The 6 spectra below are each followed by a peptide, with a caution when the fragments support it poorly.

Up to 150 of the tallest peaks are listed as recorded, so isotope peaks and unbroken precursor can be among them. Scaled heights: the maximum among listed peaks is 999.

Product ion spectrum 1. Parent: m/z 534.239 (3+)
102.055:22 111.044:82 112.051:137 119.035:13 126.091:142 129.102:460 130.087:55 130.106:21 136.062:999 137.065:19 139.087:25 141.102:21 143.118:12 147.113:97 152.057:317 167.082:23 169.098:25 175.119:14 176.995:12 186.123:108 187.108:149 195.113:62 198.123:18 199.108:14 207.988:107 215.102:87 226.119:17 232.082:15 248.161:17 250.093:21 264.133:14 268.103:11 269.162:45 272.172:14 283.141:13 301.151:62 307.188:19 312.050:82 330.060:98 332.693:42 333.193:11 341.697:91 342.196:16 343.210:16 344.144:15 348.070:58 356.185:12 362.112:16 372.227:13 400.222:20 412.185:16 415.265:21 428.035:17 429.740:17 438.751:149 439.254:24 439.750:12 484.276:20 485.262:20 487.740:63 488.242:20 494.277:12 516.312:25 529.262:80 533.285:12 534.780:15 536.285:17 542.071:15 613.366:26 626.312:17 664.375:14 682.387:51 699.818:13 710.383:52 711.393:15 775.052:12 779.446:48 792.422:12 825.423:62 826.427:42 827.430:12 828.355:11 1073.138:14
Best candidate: GKDVEPPS(+79.97)PTAS(+79.97)KK (moderate, 65%); or GKDVEPPS(+79.97)PT(+79.97)ASKK (very weak, 20%)
The doubt is over which residue is modified.
From protein: Uncharacterized protein (NCU01283, V5IMD1)
Explained peaks (best match): 147.11 = y1 +K, 186.12 = b2 +GK, 301.15 = b3 +D, 400.22 = b4 +V, 529.26 = b5 +E, 626.31 = b6 +P, 129.10 = y1-H2O, 130.09 = y1-NH3, 415.27 = y4-H3PO4, 516.31 = y5-H3PO4, 613.37 = y6-H3PO4, 307.19 = y6-H3PO4++, 487.74 = y9-H3PO4++, 169.10 = b2-NH3, 283.14 = b3-H2O, 372.23 = a4, 102.06 = Imm-E, 130.11 = y1-H2O isotope, 488.24 = y9-H3PO4++ isotope

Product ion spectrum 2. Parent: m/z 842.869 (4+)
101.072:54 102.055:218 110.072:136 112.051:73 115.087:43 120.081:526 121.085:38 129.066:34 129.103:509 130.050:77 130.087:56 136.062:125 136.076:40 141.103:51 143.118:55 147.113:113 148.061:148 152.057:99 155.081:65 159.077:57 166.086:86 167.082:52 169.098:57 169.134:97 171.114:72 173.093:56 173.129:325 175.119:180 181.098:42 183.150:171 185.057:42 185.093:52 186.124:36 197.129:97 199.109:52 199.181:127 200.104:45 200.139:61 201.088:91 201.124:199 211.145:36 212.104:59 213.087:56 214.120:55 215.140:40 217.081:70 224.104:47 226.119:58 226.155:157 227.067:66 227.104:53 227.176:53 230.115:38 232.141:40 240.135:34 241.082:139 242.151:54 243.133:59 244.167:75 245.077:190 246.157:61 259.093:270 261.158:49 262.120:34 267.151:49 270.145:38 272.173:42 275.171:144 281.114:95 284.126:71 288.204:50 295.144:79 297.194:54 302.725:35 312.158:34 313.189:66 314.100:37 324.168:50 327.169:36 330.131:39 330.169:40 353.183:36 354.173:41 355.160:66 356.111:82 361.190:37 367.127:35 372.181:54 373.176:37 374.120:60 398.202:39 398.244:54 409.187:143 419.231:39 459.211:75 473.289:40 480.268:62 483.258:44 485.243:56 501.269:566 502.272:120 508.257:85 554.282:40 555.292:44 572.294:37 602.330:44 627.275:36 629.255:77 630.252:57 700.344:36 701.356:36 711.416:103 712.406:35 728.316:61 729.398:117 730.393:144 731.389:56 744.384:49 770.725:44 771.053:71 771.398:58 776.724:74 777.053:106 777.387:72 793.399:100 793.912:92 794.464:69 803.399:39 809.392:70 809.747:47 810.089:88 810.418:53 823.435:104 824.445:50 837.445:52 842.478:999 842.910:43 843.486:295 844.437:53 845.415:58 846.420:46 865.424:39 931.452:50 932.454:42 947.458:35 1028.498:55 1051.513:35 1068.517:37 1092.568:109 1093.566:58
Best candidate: SLEELQASAASAATAKADDDEEDDGS(+79.97)PIPEGAK (weak, 50%); or SLEELQAS(+79.97)AASAATAKADDDEEDDGSPIPEGAK (very weak, 20%); or SLEELQASAAS(+79.97)AATAKADDDEEDDGSPIPEGAK (very weak, 15%)
The doubt is over which residue is modified.
From protein: UBX domain-containing protein (NCU08955, V5INH4)
Explained peaks (best match): 147.11 = y1 +K, 275.17 = y3 +GA, 501.27 = y5 +PE, 711.42 = y7 +PI, 201.12 = b2 +SL, 330.17 = b3 +E, 459.21 = b4 +E, 572.29 = b5 +L, 700.34 = b6 +Q, 771.40 = b7 +A, 129.10 = y1-H2O, 130.09 = y1-NH3, 200.14 = y2-H2O, 483.26 = y5-H2O, 837.45 = y9-H3PO4, 419.23 = y9-H3PO4++, 312.16 = b3-H2O, 554.28 = b5-H2O, 173.13 = a2, 101.07 = Imm-Q, 102.06 = Imm-E, 502.27 = y5 isotope

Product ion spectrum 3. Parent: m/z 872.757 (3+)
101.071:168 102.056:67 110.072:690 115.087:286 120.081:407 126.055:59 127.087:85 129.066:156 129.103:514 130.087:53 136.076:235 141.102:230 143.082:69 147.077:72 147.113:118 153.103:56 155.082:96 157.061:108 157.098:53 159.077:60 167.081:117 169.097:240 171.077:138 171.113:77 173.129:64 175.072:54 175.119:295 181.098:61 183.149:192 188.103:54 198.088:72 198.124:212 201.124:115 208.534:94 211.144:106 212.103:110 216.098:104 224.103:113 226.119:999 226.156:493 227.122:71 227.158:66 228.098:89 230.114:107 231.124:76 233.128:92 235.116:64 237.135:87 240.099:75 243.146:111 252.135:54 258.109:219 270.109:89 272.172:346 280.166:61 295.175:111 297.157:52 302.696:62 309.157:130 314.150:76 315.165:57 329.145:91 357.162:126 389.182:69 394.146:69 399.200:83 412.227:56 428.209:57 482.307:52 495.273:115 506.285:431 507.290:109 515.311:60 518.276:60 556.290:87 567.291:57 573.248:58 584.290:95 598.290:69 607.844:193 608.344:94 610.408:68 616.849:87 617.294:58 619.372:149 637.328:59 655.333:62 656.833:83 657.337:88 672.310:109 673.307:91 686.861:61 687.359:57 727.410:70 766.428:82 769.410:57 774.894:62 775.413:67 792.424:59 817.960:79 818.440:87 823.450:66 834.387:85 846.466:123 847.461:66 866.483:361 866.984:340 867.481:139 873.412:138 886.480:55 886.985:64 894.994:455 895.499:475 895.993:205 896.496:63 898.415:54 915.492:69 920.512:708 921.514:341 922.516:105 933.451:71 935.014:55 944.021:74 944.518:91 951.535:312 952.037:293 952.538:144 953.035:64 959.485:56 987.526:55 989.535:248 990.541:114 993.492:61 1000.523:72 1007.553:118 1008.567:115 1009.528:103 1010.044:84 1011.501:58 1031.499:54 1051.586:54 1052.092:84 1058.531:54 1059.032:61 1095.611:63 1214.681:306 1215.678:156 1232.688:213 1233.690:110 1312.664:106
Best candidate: SSTPQMGGISGTSIPKS(+79.97)PGFLPHPR (very strong, 98%)
Bond coverage: 9 of 24
From protein: Uncharacterized protein (NCU08695, Q7S855)
Order not fixed by the main ion series: T3-Q5, M6-I14, P15-S17, G19-F20, P22-H23
Explained peaks: 175.12 = y1 +R, 272.17 = y2 +P, 506.29 = y4 +PH, 619.37 = y5 +L, 823.45 = y7 +GF, 920.51 = y8 +P, 1312.66 = y11 +PKS(+79.97), 656.83 = y11++, 1058.53 = y20++, 175.07 = b2 +SS, 989.54 = y9-H3PO4, 495.27 = y9-H3PO4++, 1214.68 = y11-H3PO4, 607.84 = y11-H3PO4++, 944.02 = y19-H3PO4++, 1009.53 = y20-H3PO4++, 157.06 = b2-H2O, 258.11 = b3-H2O, 147.08 = a2, 315.17 = internal GGIS, 357.16 = internal PQM, 584.29 = internal PQMGGI, 101.07 = Imm-Q, 110.07 = Imm-H, 120.08 = Imm-F, 507.29 = y4 isotope, 608.34 = y11-H3PO4++ isotope, 657.34 = y11++ isotope, 921.51 = y8 isotope, 922.52 = y8 2nd isotope, 944.52 = y19-H3PO4++ isotope, 990.54 = y9-H3PO4 isotope, 1059.03 = y20++ isotope, 1215.68 = y11-H3PO4 isotope

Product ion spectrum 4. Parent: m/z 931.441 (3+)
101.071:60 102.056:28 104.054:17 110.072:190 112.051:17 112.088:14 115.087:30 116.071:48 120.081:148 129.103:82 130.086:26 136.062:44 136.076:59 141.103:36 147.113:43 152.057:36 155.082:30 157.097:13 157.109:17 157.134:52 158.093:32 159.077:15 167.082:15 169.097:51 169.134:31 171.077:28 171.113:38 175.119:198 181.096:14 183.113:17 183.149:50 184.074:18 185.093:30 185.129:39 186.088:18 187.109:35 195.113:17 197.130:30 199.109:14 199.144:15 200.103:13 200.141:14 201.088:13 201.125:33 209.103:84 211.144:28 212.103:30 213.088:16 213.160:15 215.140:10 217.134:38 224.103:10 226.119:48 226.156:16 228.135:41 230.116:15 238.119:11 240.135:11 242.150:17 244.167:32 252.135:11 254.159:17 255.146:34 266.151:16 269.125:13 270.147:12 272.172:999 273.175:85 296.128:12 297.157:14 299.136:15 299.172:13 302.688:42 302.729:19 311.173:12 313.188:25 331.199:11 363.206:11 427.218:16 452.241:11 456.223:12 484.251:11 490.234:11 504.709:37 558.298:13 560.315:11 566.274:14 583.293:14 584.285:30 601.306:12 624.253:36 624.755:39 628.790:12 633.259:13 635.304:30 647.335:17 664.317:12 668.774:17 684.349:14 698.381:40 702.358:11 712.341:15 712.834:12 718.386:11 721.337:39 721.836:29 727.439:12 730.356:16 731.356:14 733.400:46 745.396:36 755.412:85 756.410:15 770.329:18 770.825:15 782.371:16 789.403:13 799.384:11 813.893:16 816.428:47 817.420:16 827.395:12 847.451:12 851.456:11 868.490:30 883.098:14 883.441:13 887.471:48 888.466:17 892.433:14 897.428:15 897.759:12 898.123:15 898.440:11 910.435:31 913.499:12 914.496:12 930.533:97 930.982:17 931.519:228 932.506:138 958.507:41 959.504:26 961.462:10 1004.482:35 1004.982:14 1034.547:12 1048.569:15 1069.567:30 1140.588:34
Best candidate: HASRNS(+79.97)FQSTSAAGGLANSLGPTIDPR (moderate, 65%); or HAS(+79.97)RNSFQSTSAAGGLANSLGPTIDPR (very weak, 25%); or HASRNSFQSTS(+79.97)AAGGLANSLGPTIDPR (very weak, 5%)
The doubt is over which residue is modified.
From protein: Exocyst complex component SEC5 (sec5, Q7S9K7)
Explained peaks (best match): 175.12 = y1 +R, 272.17 = y2 +P, 698.38 = y6, 755.41 = y7 +G, 868.49 = y8 +L, 1069.57 = y10 +NS, 1140.59 = y11 +A, 209.10 = b2 +HA, 452.24 = b4 +SR, 566.27 = b5 +N, 504.71 = b8++ +S(+79.97)FQ, 770.33 = b15++, 157.11 = y1-H2O, 158.09 = y1-NH3, 254.16 = y2-H2O, 255.15 = y2-NH3, 851.46 = y8-NH3, 647.34 = y13-NH3++, 635.30 = b6-H3PO4, 782.37 = b7-H3PO4, 910.44 = b8-H3PO4, 633.26 = b11-H2O++, 628.79 = b12-H3PO4++, 668.77 = b12-H2O++, 664.32 = b13-H3PO4++, 721.34 = b15-H3PO4++, 155.08 = internal GP, 157.13 = internal LA-CO, 159.08 = internal AS, 171.11 = internal GL, 181.10 = internal PT-H2O, 183.11 = internal SL-H2O, 185.09 = internal DP-CO, 185.13 = internal LA, 186.09 = internal AN, 197.13 = internal TI-H2O, 199.11 = internal PT, 200.10 = internal AAG, 201.13 = internal SL, 212.10 = internal SAA-H2O, 213.09 = internal DP, 215.14 = internal TI, 228.14 = internal GGL, 230.12 = internal SAA, 242.15 = internal GLA, 299.17 = internal LAN, 427.22 = internal PTID, 101.07 = Imm-Q, 110.07 = Imm-H, 112.09 = Imm-R-NH3, 120.08 = Imm-F, 273.18 = y2 isotope, 721.84 = b15-H3PO4++ isotope, 756.41 = y7 isotope, 770.83 = b15++ isotope

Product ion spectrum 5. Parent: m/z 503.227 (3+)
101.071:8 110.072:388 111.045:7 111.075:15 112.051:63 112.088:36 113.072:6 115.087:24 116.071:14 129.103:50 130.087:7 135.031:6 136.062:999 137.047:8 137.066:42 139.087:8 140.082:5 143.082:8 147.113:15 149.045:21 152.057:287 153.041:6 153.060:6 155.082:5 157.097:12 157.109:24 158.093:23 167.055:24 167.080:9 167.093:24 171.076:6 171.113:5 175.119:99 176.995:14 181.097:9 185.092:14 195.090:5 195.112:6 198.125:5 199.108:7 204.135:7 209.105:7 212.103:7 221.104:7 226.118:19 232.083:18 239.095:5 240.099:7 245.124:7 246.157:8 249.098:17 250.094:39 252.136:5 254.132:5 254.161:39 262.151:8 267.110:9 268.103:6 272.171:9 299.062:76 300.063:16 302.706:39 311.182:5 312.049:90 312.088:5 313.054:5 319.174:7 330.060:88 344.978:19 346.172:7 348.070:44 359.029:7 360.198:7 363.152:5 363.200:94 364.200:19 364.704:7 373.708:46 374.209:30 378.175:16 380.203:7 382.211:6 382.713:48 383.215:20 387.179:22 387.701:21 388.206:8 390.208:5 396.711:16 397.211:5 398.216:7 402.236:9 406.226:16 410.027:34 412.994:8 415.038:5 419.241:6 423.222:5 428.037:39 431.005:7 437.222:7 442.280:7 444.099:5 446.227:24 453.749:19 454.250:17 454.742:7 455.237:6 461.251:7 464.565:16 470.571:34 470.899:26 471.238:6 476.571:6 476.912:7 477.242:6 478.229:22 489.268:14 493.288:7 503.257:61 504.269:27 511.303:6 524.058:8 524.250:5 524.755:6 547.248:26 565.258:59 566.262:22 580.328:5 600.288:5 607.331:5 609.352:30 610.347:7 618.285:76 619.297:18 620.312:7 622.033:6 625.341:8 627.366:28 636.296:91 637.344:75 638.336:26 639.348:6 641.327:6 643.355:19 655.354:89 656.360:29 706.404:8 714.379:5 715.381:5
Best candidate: RPGSLS(+79.97)GHASDTSR (weak, 50%); or RPGS(+79.97)LSGHASDTSR (very weak, 30%); or RPGSLSGHAS(+79.97)DTSR (very weak, 15%)
The doubt is over which residue is modified.
From protein: Enhancer of mRNA-decapping protein 3 (NCU00427, Q7RXT2)
Explained peaks (best match): 175.12 = y1 +R, 262.15 = y2 +S, 363.20 = y3 +T, 478.23 = y4 +D, 565.26 = y5 +S, 636.30 = y6 +A, 387.18 = y7++ +H, 254.16 = b2 +RP, 311.18 = b3 +G, 398.22 = b4 +S, 511.30 = b5 +L, 157.11 = y1-H2O, 158.09 = y1-NH3, 245.12 = y2-NH3, 346.17 = y3-NH3, 547.25 = y5-H2O, 618.29 = y6-H2O, 378.18 = y7-H2O++, 380.20 = b4-H2O, 493.29 = b5-H2O, 637.34 = b7-H3PO4, 319.17 = b7-H3PO4++, 387.70 = b8-H3PO4++, 423.22 = b9-H3PO4++, 524.25 = b11-H3PO4++, 470.57 = prec-H3PO4+++, 110.07 = Imm-H, 112.09 = Imm-R-NH3, 111.08 = Imm-H isotope, 364.20 = y3 isotope, 388.21 = b8-H3PO4++ isotope, 524.76 = b11-H3PO4++ isotope, 566.26 = y5 isotope

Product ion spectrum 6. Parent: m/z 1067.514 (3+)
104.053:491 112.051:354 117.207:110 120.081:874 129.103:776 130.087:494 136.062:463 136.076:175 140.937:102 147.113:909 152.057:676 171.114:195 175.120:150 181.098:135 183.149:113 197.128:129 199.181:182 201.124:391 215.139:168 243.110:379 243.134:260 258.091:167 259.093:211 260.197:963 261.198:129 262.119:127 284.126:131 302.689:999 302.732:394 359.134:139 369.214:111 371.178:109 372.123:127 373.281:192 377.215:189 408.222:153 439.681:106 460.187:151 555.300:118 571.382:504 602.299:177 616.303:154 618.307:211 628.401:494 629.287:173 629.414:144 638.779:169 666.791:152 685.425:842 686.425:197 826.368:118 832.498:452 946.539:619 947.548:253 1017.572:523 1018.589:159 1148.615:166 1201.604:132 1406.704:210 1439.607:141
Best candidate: QNPPS(+79.97)LSSTVTTGMSLIEEMANFGGPTLLK (very weak, 25%); or QNPPSLS(+79.97)STVTTGMSLIEEMANFGGPTLLK (very weak, 20%); or QNPPSLSS(+79.97)TVTTGMSLIEEMANFGGPTLLK (very weak, 15%); or QNPPSLSSTVTTGMS(+79.97)LIEEMANFGGPTLLK (very weak, 10%)
The doubt is over which residue is modified.
Explained peaks (best match): 147.11 = y1 +K, 260.20 = y2 +L, 373.28 = y3 +L, 571.38 = y5 +PT, 628.40 = y6 +G, 685.43 = y7 +G, 832.50 = y8 +F, 946.54 = y9 +N, 1017.57 = y10 +A, 1148.62 = y11 +M, 1406.70 = y13 +EE, 243.11 = b2 +QN, 129.10 = y1-H2O, 130.09 = y1-NH3, 197.13 = internal TL-H2O, 201.12 = internal LS, 215.14 = internal TL, 243.13 = internal IE, 259.09 = internal EE, 262.12 = internal NF, 369.21 = internal GPTL, 104.05 = Imm-M, 120.08 = Imm-F, 261.20 = y2 isotope, 686.43 = y7 isotope, 947.55 = y9 isotope

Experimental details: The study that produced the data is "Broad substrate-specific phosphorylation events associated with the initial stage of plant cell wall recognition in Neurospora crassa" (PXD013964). In terms of species, the sample is from Neurospora crassa. Protease: trypsin. The measurements were made on Q Exactive.